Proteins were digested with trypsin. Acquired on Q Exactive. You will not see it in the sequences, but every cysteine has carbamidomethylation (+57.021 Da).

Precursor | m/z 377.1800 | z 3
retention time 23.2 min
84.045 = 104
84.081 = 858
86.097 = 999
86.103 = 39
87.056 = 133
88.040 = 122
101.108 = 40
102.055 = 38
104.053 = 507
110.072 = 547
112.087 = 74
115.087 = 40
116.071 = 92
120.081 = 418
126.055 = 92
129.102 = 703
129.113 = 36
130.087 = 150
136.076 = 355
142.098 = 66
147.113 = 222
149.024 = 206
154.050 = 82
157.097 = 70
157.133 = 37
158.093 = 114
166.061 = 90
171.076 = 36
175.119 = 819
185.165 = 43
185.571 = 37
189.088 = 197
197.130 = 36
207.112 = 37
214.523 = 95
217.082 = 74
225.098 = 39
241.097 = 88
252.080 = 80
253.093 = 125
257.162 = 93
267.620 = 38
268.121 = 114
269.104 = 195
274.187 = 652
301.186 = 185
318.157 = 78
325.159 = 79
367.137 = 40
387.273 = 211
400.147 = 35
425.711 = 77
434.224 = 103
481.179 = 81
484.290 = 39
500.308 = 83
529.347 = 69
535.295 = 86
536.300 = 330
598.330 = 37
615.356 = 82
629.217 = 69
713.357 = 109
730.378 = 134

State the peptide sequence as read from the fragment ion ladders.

Precursor m/z 377.1800 at 3+ works out to 1128.518 Da neutral mass.

y series, read from the C-terminus, beginning at water plus a proton (19.018):
y1 175.119: +156.101 = R
y2 274.187: +99.068 = V
y3 387.273: +113.086 = L/I
y5 615.356: +228.083 = a gap that fits M + P, or N + N (order open)
y6 730.378: +115.022 = D
The whole peptide (MH+) lies 399.15 above the last y ion, matching a stretch of undetermined residues

b series, N-terminal residue first, counted from a proton (1.007):
b? 400.147: +399.140 = a stretch of undetermined residues
b? 629.217: +229.070 = a gap that fits D + N (order open)

The complement of y 615.356 lies 114.04 from b 629.217: N
The complement of y 387.273 lies 114.04 from b 629.217: N

These steps get as far as (399.140 Da)DNNLVR, leaving the gaps open. I and L are not distinguished.

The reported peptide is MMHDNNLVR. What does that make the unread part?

MMH accounts for the 399.140 gap (calc. 399.140).
Calculated mass 1128.517 Da; observed 1128.518 Da.

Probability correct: 99%
Ion assignments:
175.119,y1
274.187,y2
387.273,y3
615.356,y5
730.378,y6
434.224,y7(2+)
400.147,b3
629.217,b5
158.093,y1-NH3
257.162,y2-NH3
484.290,y4-NH3
598.330,y5-NH3
713.357,y6-NH3
425.711,y7-NH3(2+)
225.098,int(HD-CO)
253.093,int(HD)
269.104,int(MH)
367.137,int(HDN)
481.179,int(HDNN)
86.097,immonium L/I
87.056,immonium N
88.040,immonium D
104.053,immonium M
110.072,immonium H
112.087,immonium R-NH3
129.113,immonium R